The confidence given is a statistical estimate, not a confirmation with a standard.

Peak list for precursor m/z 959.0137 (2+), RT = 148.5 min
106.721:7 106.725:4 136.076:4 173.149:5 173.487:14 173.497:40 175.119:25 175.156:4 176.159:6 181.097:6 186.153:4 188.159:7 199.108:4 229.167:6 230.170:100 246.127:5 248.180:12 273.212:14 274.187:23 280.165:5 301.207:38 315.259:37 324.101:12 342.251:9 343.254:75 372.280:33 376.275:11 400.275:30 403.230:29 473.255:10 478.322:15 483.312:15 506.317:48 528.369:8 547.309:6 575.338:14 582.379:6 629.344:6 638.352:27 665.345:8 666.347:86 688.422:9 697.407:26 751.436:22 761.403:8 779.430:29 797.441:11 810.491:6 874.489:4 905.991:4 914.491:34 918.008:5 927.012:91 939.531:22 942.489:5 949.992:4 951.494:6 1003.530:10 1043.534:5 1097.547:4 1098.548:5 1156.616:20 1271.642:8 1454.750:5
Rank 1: (+229.16)-AVM(+15.99)VDLEPTVVDEVR (prob. 99%)
Molecular formula: C80[13C]4H142N19[15N]O28S
Precursor mass error: +0.0 ppm
Bonds covered: 10 of 14
Assignments: {"175.119": "y1 +R", "274.187": "y2 +V", "403.230": "y3 +E", "914.491": "y8", "1043.534": "y9 +E", "1156.616": "y10 +L", "1271.642": "y11 +D", "301.207": "b1 +(+229.16)-A", "400.275": "b2 +V", "547.309": "b3 +M(+15.99)", "761.403": "b5 +VD", "874.489": "b6 +L", "1003.530": "b7 +E", "483.312": "b3-CH4SO", "582.379": "b4-CH4SO", "697.407": "b5-CH4SO", "810.491": "b6-CH4SO", "939.531": "b7-CH4SO", "273.212": "a1", "372.280": "a2", "927.012": "p-CH4SO²⁺", "230.170": "cleaved tag"}

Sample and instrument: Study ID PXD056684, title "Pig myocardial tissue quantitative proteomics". The sample comes from Sus scrofa domesticus. Recorded for this sample: strain: Large White; material: myocardial tissue. The sample was digested using trypsin. Precursors were fragmented using HCD; instrument: Orbitrap Fusion.